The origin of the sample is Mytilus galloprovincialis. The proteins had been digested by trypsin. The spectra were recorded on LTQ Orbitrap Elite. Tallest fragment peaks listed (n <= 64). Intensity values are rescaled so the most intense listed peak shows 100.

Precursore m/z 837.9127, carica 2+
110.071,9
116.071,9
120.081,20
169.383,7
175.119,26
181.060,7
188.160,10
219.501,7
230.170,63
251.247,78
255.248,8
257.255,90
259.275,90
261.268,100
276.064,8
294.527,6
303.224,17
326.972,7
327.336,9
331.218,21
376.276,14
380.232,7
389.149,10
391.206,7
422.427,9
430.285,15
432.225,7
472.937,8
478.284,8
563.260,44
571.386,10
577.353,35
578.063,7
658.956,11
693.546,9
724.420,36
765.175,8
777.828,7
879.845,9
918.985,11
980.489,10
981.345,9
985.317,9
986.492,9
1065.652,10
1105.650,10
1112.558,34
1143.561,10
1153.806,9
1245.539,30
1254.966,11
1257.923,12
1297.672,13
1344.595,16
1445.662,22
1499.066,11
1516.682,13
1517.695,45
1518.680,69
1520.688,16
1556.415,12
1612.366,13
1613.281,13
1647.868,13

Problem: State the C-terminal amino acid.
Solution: Arginine [R].

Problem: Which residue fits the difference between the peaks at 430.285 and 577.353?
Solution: The interval measures 147.068 and matches phenylalanine (F), residue mass 147.068.

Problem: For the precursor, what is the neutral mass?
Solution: (m/z − 1.00728) × 2 = 1673.811 Da.

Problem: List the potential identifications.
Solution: (+229.16)-TVFFLC(+57.02)DMQER, confident

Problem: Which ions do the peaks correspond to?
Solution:
175.12,y1 +R
432.23,y3 +QE
563.26,y4 +M
1245.54,y9
1344.60,y10 +V
331.22,b1 +(+229.16)-T
430.29,b2 +V
577.35,b3 +F
724.42,b4 +F
1112.56,b7 +LC(+57.02)D
303.22,a1
389.15,int LC(+57.02)D
120.08,immonium F
230.17,intact tag